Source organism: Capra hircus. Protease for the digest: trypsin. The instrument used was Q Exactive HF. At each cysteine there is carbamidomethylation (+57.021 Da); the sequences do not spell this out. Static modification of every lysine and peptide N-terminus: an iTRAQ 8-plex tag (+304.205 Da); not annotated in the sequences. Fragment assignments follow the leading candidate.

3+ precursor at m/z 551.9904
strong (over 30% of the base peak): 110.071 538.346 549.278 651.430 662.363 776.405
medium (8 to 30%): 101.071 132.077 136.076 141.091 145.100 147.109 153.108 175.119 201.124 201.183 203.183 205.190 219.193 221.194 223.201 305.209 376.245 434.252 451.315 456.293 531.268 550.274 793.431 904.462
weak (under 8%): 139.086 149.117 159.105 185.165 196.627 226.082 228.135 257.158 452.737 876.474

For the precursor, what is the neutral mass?
Using (m/z − 1.00728) × 3, the mass is 1652.949 Da.

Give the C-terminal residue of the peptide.
The residue is lysine (K).

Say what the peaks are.
451.32,y1
538.35,y2
651.43,y3
434.25,b1
549.28,b2
662.36,b3
776.41,b4
904.46,b5
531.27,b2-18
101.07,imm Q
305.21,intact tag

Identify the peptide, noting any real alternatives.
EDLNQVLSK
Match probability: 99%

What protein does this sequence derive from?
Golgin B1 (GOLGB1, A0A452GBN0), residues 2533 to 2541; number of other genes with the same peptide: 2.